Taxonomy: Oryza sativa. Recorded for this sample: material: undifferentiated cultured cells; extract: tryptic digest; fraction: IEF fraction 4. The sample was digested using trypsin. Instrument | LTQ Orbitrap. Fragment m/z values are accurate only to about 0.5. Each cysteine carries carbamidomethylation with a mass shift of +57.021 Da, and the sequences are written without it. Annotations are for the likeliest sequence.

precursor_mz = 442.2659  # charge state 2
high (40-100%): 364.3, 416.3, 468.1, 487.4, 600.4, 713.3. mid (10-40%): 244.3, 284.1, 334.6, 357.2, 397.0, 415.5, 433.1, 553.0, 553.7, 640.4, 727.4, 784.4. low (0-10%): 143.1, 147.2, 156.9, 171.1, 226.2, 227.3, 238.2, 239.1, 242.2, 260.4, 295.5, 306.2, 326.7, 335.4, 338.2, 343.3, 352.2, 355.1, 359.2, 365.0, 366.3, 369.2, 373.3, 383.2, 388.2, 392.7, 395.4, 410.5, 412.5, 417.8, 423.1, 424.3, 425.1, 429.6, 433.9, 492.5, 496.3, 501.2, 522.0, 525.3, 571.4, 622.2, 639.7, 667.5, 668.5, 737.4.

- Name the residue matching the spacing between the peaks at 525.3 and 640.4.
  That is a gap of 115.1, so it matches aspartate (D) (residue mass 115.0).

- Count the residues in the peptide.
  9 residues long.

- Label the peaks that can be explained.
  y3 +DPK (359.2); y4 +G (416.3); y5 +A (487.4); y6 +L (600.4); y7 +L (713.3); y7++ (357.2); b2 +GI (171.1); b3 +L (284.1); b4 +L (397.0); b5 +A (468.1); b6 +G (525.3); b7 +D (640.4); y2-H2O (226.2); b7-H2O (622.2); a2 (143.1); y2 or y5++ (244.3); precursor-H2O++ (433.1)

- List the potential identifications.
  GILLAGDPK - very high